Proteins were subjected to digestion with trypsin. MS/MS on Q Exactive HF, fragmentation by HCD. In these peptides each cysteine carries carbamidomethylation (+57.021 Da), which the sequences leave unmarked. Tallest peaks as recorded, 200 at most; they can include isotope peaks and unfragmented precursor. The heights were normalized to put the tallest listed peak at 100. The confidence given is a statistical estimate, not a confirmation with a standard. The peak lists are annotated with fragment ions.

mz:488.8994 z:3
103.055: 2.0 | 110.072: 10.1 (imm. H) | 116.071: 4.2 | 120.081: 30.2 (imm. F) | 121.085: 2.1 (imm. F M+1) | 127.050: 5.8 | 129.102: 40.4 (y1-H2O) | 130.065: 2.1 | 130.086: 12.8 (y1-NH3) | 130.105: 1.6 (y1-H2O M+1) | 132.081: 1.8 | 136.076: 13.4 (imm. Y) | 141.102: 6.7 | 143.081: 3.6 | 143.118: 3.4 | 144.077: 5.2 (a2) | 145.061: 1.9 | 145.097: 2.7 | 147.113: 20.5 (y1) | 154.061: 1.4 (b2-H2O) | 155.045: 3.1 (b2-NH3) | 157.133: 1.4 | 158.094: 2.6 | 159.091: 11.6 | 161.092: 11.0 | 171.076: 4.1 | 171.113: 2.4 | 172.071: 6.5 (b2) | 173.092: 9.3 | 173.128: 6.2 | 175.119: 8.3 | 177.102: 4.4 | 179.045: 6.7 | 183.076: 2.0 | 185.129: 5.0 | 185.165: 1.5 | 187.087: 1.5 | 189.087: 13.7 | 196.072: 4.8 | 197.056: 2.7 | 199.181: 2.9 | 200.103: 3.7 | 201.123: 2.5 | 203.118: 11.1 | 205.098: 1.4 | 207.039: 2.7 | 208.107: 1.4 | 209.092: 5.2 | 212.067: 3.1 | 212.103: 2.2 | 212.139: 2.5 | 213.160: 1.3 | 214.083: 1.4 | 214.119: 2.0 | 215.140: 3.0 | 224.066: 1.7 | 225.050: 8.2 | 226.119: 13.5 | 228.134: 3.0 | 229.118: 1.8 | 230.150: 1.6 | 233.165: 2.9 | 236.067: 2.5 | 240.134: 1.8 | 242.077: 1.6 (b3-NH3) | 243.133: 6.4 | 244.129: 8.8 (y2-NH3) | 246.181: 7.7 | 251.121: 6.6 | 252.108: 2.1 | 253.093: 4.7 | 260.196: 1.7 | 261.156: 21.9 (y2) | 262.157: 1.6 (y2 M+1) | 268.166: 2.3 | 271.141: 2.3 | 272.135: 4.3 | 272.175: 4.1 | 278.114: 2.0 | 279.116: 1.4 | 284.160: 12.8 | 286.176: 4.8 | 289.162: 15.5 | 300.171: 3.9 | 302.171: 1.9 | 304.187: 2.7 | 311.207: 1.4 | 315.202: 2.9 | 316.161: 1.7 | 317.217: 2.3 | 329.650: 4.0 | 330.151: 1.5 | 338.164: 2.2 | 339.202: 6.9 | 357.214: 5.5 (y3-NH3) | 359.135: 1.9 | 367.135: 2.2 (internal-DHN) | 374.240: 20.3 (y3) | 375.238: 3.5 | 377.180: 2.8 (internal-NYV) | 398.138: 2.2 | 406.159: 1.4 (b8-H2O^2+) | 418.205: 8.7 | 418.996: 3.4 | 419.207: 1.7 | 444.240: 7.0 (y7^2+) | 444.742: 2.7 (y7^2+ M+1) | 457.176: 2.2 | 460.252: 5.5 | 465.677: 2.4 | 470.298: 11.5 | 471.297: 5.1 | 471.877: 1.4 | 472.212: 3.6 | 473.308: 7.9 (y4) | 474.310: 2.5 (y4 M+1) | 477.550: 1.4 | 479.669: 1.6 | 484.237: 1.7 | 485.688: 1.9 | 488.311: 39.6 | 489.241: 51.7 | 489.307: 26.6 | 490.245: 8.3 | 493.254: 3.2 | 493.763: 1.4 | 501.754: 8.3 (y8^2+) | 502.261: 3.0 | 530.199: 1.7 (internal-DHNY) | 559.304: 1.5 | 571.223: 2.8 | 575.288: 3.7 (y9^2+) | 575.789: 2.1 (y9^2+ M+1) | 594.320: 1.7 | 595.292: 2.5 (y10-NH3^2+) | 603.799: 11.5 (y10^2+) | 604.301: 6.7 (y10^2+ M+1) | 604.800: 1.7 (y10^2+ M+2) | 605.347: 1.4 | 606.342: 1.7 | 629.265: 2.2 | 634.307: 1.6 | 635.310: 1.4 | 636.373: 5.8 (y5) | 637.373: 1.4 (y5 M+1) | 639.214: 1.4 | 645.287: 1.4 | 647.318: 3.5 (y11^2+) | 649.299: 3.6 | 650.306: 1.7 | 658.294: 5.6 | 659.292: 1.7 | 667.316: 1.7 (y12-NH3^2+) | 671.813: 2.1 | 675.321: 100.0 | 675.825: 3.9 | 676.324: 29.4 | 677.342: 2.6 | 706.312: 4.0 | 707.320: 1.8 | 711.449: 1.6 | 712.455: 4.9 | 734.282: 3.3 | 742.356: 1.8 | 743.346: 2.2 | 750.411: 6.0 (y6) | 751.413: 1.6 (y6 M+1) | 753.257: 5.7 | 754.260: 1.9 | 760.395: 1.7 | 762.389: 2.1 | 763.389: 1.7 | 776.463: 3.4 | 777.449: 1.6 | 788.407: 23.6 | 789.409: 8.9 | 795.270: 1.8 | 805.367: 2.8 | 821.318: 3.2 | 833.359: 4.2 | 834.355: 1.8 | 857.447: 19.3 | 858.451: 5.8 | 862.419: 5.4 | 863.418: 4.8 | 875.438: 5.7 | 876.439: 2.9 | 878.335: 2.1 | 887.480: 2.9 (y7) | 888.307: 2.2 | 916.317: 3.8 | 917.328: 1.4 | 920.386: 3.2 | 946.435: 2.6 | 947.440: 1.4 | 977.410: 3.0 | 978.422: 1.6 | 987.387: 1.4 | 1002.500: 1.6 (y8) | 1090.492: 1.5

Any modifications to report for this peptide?
No, none to report.

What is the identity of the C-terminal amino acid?
Lysine (K).

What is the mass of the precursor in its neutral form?
By the relation M = (m/z − 1.00728) × 3, M is 1463.676 Da.

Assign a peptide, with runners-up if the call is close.
NGSGFDHNYVLNK (confidence 99%)
Likely co-fragmented peptide: TSIWAENR/2 at m/z 488.75, with y1 175.12, b2 189.09, y2 289.16, b3 302.17, y3 418.21, y4 489.24, y5 675.32, y6 788.41, y7 875.44